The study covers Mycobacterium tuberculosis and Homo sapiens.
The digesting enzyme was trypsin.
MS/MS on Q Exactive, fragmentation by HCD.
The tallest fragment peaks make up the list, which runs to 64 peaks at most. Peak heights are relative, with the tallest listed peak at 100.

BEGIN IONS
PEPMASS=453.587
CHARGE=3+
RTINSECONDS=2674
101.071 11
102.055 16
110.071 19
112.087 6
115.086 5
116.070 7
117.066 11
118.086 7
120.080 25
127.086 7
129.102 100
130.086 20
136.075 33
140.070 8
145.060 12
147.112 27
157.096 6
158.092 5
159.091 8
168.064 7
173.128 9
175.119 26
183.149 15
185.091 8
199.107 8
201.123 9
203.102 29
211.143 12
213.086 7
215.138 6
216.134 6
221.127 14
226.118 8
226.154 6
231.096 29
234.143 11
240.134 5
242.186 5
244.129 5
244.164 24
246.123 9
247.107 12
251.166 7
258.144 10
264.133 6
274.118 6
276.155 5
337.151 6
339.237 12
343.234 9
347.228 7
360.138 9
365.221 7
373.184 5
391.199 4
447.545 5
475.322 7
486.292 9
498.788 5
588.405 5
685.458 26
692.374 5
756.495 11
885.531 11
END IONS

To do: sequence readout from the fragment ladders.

Neutral mass 1357.739 Da (precursor m/z 453.587, 3+).

y ions: C-terminus first, starting mass water plus a proton (19.018):
y1 147.112: +128.094 = K
y2 234.143: +87.031 = S
y3 347.228: +113.085 = L/I
y4 475.322: +128.094 = K
y5 588.405: +113.083 = L/I
y6 685.458: +97.053 = P
y7 756.495: +71.037 = A
y8 885.531: +129.036 = E
MH+ - last y ion: 473.22 = a gap that this step does not resolve

From the N-terminus, the b series, with one proton (1.007) as its origin:
b2 145.060: +144.053 = a gap (could be G + S, in either order)
b3 244.129: +99.069 = V

The complement of y 885.531 lies 230.09 from b 244.129: a gap (could be E + T, or M + V, in either order)

Partial sequence: [144.053 Da]V[230.09 Da]EAPLKLSK. Read L as L or I.

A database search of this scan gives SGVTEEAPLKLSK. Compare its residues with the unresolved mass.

144.053 Da is SG, whose residues add up to 144.053.
230.09 Da is TE, whose residues add up to 230.090.
Whole peptide: calculated 1357.745 Da, measured 1357.739.

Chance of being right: 99%
Peak identities: 102.06 -> immonium E, 117.07 -> a2, 129.10 -> y1-H2O, 130.09 -> y1-NH3, 145.06 -> b2, 147.11 -> y1, 216.13 -> a3, 226.12 -> b3-H2O, 234.14 -> y2, 240.13 -> internal-GVT-H2O, 244.13 -> b3, 258.14 -> internal-GVT, 339.24 -> internal-PLK, 343.23 -> y6 2+, 347.23 -> y3, 360.14 -> internal-TEE, 475.32 -> y4, 498.79 -> y9-H2O 2+, 588.41 -> y5, 685.46 -> y6, 756.50 -> y7, 885.53 -> y8